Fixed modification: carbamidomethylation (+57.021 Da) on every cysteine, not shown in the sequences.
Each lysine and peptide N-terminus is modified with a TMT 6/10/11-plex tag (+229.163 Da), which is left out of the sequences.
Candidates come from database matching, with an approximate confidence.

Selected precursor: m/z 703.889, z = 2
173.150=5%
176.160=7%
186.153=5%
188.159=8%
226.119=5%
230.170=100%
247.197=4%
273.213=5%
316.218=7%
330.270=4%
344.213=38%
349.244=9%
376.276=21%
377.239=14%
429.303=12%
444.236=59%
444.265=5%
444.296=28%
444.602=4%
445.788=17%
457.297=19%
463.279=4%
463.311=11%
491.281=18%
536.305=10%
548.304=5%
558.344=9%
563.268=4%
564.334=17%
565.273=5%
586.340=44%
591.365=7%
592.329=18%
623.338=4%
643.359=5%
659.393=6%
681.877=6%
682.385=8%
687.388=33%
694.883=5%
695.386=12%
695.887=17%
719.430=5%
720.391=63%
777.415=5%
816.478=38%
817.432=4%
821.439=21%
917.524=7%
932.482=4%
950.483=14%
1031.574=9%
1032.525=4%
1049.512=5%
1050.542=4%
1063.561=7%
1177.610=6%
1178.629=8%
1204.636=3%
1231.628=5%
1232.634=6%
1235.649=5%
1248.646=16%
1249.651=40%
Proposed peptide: NLETPSCK
ID confidence: confident
Modified residues: only the fixed ones
Formula: C54[13C]8H105N13[15N]2O19S
Calculated mass: 1405.7641 Da
Explained intensity: 46%
Cleavages seen: 7 of 7
Protein match: Adenylate kinase 2, mitochondrial (Ak2, P29410)
Taxon: Rattus norvegicus
Neutral mass: 1405.763 Da
Residues whose order the peaks leave open: none
Labelled peaks:
376.28 y1
536.31 y2
623.34 y3
720.39 y4
821.44 y5
950.48 y6
1063.56 y7
344.21 b1
457.30 b2
586.34 b3
687.39 b4
316.22 a1
429.30 a2
558.34 a3
659.39 a4
694.88 p-H2O++
230.17 cleaved tag

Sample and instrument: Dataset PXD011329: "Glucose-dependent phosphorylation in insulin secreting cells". Sample origin: Rattus norvegicus. Sample details: strain: INS-1E; material: cell lysate; medium: Krebs-Ringer bicarbonate HEPES buffer; multiplexed conditions: high glucose 16.7 mM and low glucose 2.5 mM at 5, 30 and 60 min. The enzyme used for digestion was trypsin. Measurements were performed with LTQ Orbitrap Elite as the instrument.